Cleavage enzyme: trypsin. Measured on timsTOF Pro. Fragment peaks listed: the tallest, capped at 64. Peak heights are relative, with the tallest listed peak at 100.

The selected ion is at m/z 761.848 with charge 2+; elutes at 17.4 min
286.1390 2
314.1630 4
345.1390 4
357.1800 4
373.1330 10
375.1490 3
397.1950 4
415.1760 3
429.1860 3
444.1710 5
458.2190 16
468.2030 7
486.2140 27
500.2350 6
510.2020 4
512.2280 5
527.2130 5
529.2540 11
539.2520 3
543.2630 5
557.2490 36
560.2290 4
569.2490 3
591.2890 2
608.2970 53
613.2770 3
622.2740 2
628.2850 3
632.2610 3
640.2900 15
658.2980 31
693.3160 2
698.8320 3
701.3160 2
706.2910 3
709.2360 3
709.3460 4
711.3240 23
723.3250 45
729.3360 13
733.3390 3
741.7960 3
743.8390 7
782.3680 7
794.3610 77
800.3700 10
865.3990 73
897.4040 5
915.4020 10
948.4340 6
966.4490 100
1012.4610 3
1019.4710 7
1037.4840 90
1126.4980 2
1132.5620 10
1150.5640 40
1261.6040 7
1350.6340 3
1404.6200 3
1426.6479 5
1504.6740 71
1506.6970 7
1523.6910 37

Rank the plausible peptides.
GDAELATAADPNYSK (secure, 99%)

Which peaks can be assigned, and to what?
345.14 [a4+]; 373.13 [b4+]; 458.22 [a5+]; 468.20 [b5-H2O+]; 486.21 [b5+]; 529.25 [a6+]; 557.25 [b6+]; 608.30 [y5+]; 640.29 [b7-H2O+]; 658.30 [b7+]; 706.29 [y6-NH3+]; 711.32 [b8-H2O+]; 723.33 [y6+]; 729.34 [b8+]; 733.34 [y14++]; 782.37 [b9-H2O+]; 794.36 [y7+]; 800.37 [b9+]; 865.40 [y8+]; 915.40 [b10+]; 948.43 [y9-H2O+]; 966.45 [y9+]; 1012.46 [b11+]; 1019.47 [y10-H2O+]; 1037.48 [y10+]; 1126.50 [b12+]; 1132.56 [y11-H2O+]; 1150.56 [y11+]; 1261.60 [y12-H2O+]; 1350.63 [y13+]

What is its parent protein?
STI1 domain-containing protein (PDIGIT_LOCUS1198, A0A9W4XDS8), residues 223 to 237.

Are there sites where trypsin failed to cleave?
No.

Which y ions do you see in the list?
y5, y6, y7, y8, y9, y10, y11, y13 and y14.